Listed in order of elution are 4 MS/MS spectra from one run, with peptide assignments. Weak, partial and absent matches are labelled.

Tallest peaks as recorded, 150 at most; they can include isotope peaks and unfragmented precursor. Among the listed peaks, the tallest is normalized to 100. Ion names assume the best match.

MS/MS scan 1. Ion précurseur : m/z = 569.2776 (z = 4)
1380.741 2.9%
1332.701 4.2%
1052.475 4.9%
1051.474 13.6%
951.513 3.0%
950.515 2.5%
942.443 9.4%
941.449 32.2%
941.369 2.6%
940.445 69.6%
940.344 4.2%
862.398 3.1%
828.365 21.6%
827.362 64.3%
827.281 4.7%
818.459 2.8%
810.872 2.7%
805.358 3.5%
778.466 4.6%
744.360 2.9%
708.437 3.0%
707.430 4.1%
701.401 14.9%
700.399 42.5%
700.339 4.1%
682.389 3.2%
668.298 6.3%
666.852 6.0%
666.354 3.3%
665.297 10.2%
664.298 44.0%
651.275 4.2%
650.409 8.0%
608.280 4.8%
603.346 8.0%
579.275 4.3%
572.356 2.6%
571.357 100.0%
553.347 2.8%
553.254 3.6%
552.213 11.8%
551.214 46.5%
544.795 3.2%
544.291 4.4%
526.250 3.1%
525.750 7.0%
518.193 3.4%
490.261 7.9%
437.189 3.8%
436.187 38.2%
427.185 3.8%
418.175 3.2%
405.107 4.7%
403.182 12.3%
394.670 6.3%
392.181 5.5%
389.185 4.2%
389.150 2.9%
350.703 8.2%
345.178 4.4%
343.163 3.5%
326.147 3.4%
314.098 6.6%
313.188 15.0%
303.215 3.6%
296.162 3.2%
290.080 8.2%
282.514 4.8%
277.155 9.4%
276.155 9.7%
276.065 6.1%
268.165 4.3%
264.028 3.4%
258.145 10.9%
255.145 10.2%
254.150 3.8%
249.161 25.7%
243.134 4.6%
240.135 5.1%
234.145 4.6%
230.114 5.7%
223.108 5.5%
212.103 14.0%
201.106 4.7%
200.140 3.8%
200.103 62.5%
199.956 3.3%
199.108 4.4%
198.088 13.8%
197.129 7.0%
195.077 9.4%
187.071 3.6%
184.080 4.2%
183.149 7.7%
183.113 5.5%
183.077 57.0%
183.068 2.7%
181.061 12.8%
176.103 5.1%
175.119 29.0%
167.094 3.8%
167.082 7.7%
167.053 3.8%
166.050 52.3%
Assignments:
175.119  y1 +R
303.215  y2 +K
650.409  y5 +PHL
778.466  y6 +Q
950.515  y7 +D(+57.02)
544.291  y8(2+) +H
666.354  y10(2+) +PF
230.114  b2 +TQ
200.140  y3-17(2+)
212.103  b2-18
544.795  y8(2+) 13C
951.513  y7 13C
Top candidate: TQPNLDNC(+57.02)PFHD(+57.02)QPHLKR
Assignment confidence: 15%
Alternatives: TQPNLDNC(+57.02)PFHDQPH(+57.02)LKR, 15%; TQPNLDNC(+57.02)PFH(+57.02)DQPHLKR, 5%
Localization is not certain.

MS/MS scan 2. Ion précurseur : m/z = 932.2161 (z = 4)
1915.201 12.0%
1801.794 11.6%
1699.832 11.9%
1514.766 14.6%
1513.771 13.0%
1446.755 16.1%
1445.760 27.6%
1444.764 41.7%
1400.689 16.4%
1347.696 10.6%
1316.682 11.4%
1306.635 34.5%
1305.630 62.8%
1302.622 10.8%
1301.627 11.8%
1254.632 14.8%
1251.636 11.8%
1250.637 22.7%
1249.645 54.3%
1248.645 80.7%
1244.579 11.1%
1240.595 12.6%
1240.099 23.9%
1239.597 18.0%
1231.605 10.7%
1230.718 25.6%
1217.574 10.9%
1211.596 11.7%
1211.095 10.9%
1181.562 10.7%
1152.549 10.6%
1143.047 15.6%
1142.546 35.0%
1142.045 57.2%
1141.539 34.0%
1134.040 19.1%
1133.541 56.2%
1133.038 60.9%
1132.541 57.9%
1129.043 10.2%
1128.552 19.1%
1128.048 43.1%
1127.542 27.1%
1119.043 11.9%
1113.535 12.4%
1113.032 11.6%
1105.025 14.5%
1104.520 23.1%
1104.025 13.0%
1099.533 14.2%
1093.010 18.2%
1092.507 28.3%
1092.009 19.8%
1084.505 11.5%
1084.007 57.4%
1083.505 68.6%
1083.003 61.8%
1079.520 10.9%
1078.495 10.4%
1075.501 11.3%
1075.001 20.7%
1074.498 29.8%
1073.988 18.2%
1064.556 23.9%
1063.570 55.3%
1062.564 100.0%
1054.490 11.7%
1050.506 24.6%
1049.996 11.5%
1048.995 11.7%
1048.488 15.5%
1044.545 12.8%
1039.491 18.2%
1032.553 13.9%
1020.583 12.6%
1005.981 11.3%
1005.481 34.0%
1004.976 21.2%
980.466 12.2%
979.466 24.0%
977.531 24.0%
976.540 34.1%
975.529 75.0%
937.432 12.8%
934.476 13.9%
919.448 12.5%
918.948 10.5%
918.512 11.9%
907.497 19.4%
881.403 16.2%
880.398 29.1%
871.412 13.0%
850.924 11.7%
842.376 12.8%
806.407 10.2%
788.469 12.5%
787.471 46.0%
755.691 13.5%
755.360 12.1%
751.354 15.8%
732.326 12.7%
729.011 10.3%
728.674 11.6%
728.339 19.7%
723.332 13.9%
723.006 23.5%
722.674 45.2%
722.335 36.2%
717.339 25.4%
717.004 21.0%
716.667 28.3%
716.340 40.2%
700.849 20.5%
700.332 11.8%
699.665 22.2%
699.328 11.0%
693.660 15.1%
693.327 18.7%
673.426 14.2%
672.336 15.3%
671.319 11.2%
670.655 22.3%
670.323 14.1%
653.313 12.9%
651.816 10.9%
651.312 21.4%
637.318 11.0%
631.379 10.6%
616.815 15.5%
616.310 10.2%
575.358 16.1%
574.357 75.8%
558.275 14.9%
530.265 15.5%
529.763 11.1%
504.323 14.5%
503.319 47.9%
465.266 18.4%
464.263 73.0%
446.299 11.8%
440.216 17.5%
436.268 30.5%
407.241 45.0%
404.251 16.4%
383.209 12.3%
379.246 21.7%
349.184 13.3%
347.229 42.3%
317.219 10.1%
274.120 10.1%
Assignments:
347.229  y3 +SLK
446.299  y4 +V
503.319  y5 +G
574.357  y6 +A
673.426  y7 +V
787.471  y8 +N
918.512  y9 +M
975.529  y10 +G
1062.564  y11 +S
1248.645  y12 +W
1347.696  y13 +V
1444.764  y14 +P
464.263  b4
529.763  b9(2+)
558.275  b10(2+) +G
1301.627  b11 +W
651.312  b11(2+)
1400.689  b12 +V
700.849  b12(2+)
1513.771  b13 +L
1699.832  b15 +GE
918.948  b16(2+) +H
1004.976  b18(2+) +GD
670.323  b18(3+)
1048.488  b19(2+) +S
699.328  b19(3+)
1092.009  b20(2+) +S
728.339  b20(3+)
1141.539  b21(2+) +V
1239.597  b23(2+) +PV
1044.545  y11-18
1231.605  y12-17
616.310  y12-17(2+)
850.924  y17-17(2+)
1005.481  y20-17(2+)
1039.491  b19-18(2+)
1083.003  b20-18(2+)
1132.541  b21-18(2+)
436.268  a4
274.120  int. WS
383.209  int. PVW
465.266  b4 13C
504.323  y5 13C
575.358  y6 13C
616.815  y12-17(2+) 13C
651.816  b11(2+) 13C
670.655  b18(3+) 13C
699.665  b19(3+) 13C
728.674  b20(3+) 13C
729.011  b20(3+) 13C2
788.469  y8 13C
919.448  b16(2+) 13C
976.540  y10 13C
1005.981  y20-17(2+) 13C
1048.995  b19(2+) 13C
1063.570  y11 13C
1083.505  b20-18(2+) 13C
1084.007  b20-18(2+) 13C2
1084.505  b20-18(2+) 13C3
1092.507  b20(2+) 13C
1093.010  b20(2+) 13C2
1133.038  b21-18(2+) 13C
1133.541  b21-18(2+) 13C2
1134.040  b21-18(2+) 13C3
1142.045  b21(2+) 13C
1142.546  b21(2+) 13C2
1143.047  b21(2+) 13C3
1240.099  b23(2+) 13C
1240.595  b23(2+) 13C2
1249.645  y12 13C
1302.622  b11 13C
1445.760  y14 13C
1446.755  y14 13C2
1514.766  b13 13C
Top candidate: LGVH(+57.02)PLSC(+57.02)HGWVLGEHGDSSVPVWSGMNVAGVSLK
Assignment confidence: 35%
Alternatives: LGVHPLSC(+57.02)H(+57.02)GWVLGEHGDSSVPVWSGMNVAGVSLK, 30%
Localization is not certain.

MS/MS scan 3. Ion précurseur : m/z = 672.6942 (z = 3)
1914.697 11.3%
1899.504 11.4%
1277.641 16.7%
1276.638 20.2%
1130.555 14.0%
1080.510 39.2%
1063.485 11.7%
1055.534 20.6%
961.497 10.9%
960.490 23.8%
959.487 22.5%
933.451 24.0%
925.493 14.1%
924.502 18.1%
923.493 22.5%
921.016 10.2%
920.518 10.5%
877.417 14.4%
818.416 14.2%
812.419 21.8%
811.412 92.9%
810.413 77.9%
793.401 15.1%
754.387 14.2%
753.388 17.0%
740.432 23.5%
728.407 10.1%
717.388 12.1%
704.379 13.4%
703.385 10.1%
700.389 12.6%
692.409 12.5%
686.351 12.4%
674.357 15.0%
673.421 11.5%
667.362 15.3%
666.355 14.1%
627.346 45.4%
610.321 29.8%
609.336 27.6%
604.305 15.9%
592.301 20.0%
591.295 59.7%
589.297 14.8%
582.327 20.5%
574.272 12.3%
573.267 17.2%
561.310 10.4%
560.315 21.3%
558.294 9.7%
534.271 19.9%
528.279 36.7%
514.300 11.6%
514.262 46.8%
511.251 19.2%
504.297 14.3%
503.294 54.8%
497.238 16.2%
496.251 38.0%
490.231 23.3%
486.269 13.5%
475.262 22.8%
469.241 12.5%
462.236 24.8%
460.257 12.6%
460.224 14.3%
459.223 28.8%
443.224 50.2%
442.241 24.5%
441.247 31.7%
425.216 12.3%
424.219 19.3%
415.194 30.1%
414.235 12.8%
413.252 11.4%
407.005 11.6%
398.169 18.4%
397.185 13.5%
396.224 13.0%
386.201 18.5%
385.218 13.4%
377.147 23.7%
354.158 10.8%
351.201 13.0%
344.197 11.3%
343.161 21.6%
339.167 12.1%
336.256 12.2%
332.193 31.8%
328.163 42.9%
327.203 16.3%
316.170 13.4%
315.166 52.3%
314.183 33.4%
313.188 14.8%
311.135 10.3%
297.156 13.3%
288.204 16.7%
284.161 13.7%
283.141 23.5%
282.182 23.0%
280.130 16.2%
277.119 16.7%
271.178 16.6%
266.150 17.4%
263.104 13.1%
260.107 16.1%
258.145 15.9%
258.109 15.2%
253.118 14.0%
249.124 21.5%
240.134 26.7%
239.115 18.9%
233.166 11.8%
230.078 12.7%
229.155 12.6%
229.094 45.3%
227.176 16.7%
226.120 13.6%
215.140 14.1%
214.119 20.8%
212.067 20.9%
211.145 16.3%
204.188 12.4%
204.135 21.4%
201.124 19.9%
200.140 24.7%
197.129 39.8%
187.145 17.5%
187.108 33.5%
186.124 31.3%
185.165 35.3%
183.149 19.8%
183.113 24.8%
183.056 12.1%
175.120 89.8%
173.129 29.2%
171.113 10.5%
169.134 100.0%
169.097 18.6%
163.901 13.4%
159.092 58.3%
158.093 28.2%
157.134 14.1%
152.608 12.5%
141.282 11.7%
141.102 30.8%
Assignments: -
Top candidate: none found

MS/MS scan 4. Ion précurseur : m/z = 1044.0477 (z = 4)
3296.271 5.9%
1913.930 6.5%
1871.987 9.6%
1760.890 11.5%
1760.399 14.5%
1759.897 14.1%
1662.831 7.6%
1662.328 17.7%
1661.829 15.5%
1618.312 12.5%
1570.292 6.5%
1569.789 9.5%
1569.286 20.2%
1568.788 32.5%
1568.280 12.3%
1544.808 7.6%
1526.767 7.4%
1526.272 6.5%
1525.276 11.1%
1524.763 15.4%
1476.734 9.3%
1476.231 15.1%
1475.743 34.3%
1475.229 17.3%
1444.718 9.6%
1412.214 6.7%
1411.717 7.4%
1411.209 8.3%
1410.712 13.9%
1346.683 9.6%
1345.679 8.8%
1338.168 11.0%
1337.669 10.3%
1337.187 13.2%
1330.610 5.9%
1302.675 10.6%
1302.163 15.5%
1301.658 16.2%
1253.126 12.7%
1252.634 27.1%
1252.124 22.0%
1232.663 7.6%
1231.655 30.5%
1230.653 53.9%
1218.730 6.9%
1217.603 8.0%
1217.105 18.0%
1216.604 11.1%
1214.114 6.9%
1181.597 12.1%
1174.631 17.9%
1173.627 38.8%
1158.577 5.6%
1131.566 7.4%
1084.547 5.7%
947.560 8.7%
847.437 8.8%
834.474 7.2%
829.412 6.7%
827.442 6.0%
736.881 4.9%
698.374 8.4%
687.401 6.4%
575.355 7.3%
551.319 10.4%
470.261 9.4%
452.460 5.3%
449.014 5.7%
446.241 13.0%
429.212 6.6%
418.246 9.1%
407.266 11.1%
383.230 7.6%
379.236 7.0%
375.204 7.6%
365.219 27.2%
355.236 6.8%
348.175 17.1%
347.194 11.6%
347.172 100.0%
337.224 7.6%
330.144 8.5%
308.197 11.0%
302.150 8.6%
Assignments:
347.194  y3 +AEK
687.401  y6 +NLL
847.437  y7 +C(+57.02)
1173.627  y10 +PTK
1345.679  y11 +D(+57.02)
1444.718  y12 +V
1871.987  y16
1216.604  y21(2+)
1252.124  y22(2+) +A
1301.658  y23(2+) +V
1337.187  y24(2+) +A
1410.712  y25(2+) +F
1475.229  y26(2+) +E
1524.763  y27(2+) +V
1568.280  y28(2+) +S
347.172  b3 +AQF
446.241  b4 +V
829.412  y7-18
330.144  b3-17
429.212  b4-17
834.474  b8-18
418.246  a4
308.197  int. PLP
375.204  int. QFV
383.230  int. PVSV
407.266  int. VPLP
470.261  int. PVSVS
348.175  b3 13C
1174.631  y10 13C
1217.105  y21(2+) 13C
1217.603  y21(2+) 13C2
1252.634  y22(2+) 13C
1253.126  y22(2+) 13C2
1302.163  y23(2+) 13C
1302.675  y23(2+) 13C2
1346.683  y11 13C
1411.209  y25(2+) 13C
1411.717  y25(2+) 13C2
1412.214  y25(2+) 13C3
1475.743  y26(2+) 13C
1525.276  y27(2+) 13C
1568.788  y28(2+) 13C
1569.286  y28(2+) 13C2
1569.789  y28(2+) 13C3
Top candidate: AQFVPLPVSVSVEFAVAATDC(+57.02)IAKEVVD(+57.02)PTKC(+57.02)NLLAEK
Assignment confidence: 20%
Alternatives: AQFVPLPVSVSVEFAVAATDC(+57.02)IAKEVVDPTK(+57.02)C(+57.02)NLLAEK, 15%
Localization is not certain.

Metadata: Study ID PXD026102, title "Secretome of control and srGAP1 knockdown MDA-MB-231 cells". Sample origin: Homo sapiens. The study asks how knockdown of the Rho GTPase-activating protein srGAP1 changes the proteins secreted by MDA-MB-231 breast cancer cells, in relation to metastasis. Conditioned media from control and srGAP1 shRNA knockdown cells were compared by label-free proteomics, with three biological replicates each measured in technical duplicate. Recorded for this sample: strain: MDA-MB-231; material: conditioned medium (secretome); health: breast cancer; time: 48 h conditioning. Digested with trypsin. Analysis was carried out on Q Exactive HF.